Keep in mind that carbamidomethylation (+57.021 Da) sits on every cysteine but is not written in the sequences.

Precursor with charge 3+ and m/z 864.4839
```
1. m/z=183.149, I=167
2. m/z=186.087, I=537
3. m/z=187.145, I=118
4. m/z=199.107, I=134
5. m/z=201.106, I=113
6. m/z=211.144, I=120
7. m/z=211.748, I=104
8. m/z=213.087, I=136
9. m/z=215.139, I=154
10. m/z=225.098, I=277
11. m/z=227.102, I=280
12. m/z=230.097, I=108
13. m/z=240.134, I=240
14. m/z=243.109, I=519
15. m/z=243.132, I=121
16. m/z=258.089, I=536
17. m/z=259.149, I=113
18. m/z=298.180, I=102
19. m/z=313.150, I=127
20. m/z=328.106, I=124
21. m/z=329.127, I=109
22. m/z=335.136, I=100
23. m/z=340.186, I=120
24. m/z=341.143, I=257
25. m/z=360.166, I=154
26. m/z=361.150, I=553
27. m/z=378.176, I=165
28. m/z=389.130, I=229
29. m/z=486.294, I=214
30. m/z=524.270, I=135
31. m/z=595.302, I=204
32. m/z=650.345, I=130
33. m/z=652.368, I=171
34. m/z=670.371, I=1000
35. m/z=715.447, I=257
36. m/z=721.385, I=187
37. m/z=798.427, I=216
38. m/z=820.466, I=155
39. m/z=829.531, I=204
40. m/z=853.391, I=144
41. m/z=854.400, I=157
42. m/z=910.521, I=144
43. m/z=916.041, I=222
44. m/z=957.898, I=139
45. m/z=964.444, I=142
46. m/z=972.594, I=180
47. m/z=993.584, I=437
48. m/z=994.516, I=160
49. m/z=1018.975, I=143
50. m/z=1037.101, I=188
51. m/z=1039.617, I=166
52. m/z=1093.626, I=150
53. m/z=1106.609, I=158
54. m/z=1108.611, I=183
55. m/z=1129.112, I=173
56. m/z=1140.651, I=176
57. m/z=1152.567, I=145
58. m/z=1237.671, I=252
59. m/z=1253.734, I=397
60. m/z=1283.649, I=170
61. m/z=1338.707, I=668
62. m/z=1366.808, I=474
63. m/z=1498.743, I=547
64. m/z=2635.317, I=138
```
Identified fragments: y4 486.294, y6 670.371, y9 1039.617, y10 1140.651, y11 1253.734, y12 1366.808, y16^2+ 916.041, y17^2+ 972.594, y18^2+ 1037.101, y19^2+ 1093.626, b2 186.087, b3 243.109, b12 1338.707, y6-H2O 652.368, b3-H2O 225.098, NGY internal 335.136, PEL internal 340.186, PSPEL internal 524.270
Matches:
1. ANGYLELLDHVLLTLQKPSPELK, 99%
Modifications: none
Precursor error: -2.8 ppm
Bond coverage: 12 of 22
From protein: Talin-1 (TLN1, Q9Y490)
Precursor neutral mass: 2590.430 Da
Stretches of unproven order: A1-N2, L8-V11, L15-K17, P18-S19, P20-K23

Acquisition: Organism of origin: Homo sapiens. Sample details: clinical group: rheumatoid arthritis; material: CD8+ T cells; method: LC-MS/MS Q Exactive. Fragmentation: HCD.